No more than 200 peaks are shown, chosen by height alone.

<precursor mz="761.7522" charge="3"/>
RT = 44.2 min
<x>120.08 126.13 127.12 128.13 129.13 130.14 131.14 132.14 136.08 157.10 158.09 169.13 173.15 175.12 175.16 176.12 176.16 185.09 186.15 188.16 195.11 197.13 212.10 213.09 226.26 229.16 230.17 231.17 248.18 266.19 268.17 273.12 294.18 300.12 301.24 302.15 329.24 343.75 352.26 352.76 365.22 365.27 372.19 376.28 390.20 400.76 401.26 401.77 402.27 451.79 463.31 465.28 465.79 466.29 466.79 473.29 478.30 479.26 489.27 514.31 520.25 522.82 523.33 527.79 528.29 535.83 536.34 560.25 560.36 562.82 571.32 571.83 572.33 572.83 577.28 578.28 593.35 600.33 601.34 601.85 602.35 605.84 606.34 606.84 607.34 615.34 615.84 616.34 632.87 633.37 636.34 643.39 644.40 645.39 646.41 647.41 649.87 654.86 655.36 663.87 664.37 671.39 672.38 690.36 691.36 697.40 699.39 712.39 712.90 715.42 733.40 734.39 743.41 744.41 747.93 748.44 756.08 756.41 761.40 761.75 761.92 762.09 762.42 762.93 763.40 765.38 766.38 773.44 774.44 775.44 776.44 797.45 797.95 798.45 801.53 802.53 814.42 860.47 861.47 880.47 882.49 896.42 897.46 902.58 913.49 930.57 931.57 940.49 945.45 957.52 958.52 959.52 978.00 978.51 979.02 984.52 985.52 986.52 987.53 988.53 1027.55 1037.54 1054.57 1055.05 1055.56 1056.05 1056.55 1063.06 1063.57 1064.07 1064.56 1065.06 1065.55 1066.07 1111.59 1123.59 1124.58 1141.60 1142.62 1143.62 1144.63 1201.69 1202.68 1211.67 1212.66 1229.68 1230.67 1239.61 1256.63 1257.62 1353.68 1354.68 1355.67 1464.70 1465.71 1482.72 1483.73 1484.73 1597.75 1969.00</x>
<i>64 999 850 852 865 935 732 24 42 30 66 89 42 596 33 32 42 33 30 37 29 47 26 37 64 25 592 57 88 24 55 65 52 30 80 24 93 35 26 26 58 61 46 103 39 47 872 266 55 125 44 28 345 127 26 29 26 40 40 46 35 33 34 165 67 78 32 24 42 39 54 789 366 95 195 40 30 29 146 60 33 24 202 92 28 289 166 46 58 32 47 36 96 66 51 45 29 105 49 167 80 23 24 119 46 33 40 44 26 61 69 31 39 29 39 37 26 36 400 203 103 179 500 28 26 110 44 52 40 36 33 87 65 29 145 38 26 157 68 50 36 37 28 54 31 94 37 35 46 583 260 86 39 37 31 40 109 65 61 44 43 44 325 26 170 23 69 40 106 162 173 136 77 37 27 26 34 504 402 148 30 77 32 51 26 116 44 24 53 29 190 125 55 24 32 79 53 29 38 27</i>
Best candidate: [+229.1629]-VK[+229.1629]DEPDSPPVALGMVDR - 0.99
PTMs: a TMT 6/10/11-plex tag on the N-terminus and a TMT 6/10/11-plex tag on K2
Elemental formula: C94[13C]8H169N23[15N]2O31S
Error: +0.1 ppm
Matched intensity: 74%
Protein: Sterol regulatory element-binding protein 2 (SREBF2, Q12772)
Ion assignments:
126.13: tag reporter
127.12: tag reporter
128.13: tag reporter
129.13: tag reporter
130.14: tag reporter
131.14: tag reporter
132.14: tag reporter isotope
157.10: int SP-CO
158.09: y1-NH3
169.13: int PV-CO
175.12: y1
176.12: y1 isotope
185.09: int SP
195.11: y3^2
197.13: int PV
213.09: int PD
230.17: intact tag
231.17: intact tag isotope
268.17: int PVA
273.12: y2-NH3
294.18: int PPV
300.12: int PDS
301.24: a1
302.15: int LGM
329.24: b1
343.75: b2^2
365.22: int PPVA
372.19: y3-NH3
401.26: b3^2
401.77: b3^2 isotope
402.27: b3^2 2nd isotope
465.79: b4^2
466.29: b4^2 isotope
466.79: b4^2 2nd isotope
473.29: int K[+229.1629]D
478.30: int PPVAL
479.26: y9^2
514.31: b5^2
520.25: y4
527.79: y10^2
528.29: y10^2 isotope
560.25: y5-NH3
562.82: b6-H2O^2
571.83: b6^2
572.33: b6^2 isotope
572.83: b6^2 2nd isotope
577.28: y5
578.28: y5 isotope
606.34: b7-H2O^2
606.84: b7-H2O^2 isotope
607.34: b7-H2O^2 2nd isotope
615.34: b7^2
615.84: b7^2 isotope
616.34: b7^2 2nd isotope
654.86: b8-H2O^2
655.36: b8-H2O^2 isotope
663.87: b8^2
664.37: b8^2 isotope
690.36: y6
691.36: y6 isotope
699.39: int K[+229.1629]DEP
712.39: b9^2
712.90: b9^2 isotope
756.08: precursor-NH3^3
756.41: precursor-NH3^3 isotope
761.75: precursor^3
762.09: precursor^3 isotope
797.45: b11^2
797.95: b11^2 isotope
798.45: b11^2 2nd isotope
801.53: b3
802.53: b3 isotope
860.47: y8
861.47: y8 isotope
882.49: b13^2
930.57: b4
931.57: b4 isotope
940.49: y9-NH3
957.52: y9
958.52: y9 isotope
959.52: y9 2nd isotope
978.00: y16^2
978.51: y16^2 isotope
979.02: y16^2 2nd isotope
1037.54: y10-NH3
1054.57: y10
1055.05: b16^2
1055.56: y10 isotope
1123.59: y11-H2O
1124.58: y11-NH3
1141.60: y11
1201.69: a7
1211.67: b7-H2O
1212.66: b7-H2O isotope
1229.68: b7
1239.61: y12-NH3
1256.63: y12
1353.68: y13
1354.68: y13 isotope
1355.67: y13 2nd isotope
1464.70: y14-H2O
1465.71: y14-NH3
1482.72: y14
1483.73: y14 isotope
1484.73: y14 2nd isotope
1597.75: y15

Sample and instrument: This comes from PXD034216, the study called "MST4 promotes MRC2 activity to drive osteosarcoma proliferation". Material from Homo sapiens was analysed. Recorded for this sample: strain: SaOS-2; material: osteosarcoma cells; tmt mix: MST4 overexpression and empty vector control, three replicates each. Proteolysis was carried out with trypsin. How were the spectra acquired? On Orbitrap Fusion, using HCD.